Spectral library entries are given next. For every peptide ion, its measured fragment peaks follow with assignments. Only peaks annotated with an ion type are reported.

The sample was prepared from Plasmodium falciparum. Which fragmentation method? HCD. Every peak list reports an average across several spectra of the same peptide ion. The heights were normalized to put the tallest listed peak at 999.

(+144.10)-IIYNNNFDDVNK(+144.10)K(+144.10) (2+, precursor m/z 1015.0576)
258.192 (999) b(1) | 145.107 (865) whole tag | 371.276 (563) b(2) | 776.519 (482) y(4) | 677.452 (439) y(3) |
891.545 (388) y(5) | 563.409 (386) y(2) | 1006.563 (320) y(6) | 230.197 (271) a(1) | 291.213 (264) y(1) |
534.339 (230) b(3) | 648.380 (230) b(4) | 506.343 (181) a(3) | 1153.640 (158) y(7) | 1495.764 (150) y(10) |
1267.683 (132) y(8) | 762.428 (108) b(5) | 1658.839 (104) y(11) | 1381.712 (103) y(9) | 1659.820 (77) y(11) 13C |
343.284 (70) a(2) | 660.424 (65) y(3)-NH3 | 1641.804 (63) y(11)-NH3 | 1250.648 (61) y(8)-NH3 | 1236.560 (53) b(9)-NH3 |
1364.700 (48) y(9)-NH3 | 763.419 (46) b(5) 13C | 387.242 (41) int(NK(+144.10))
Certainty: 99%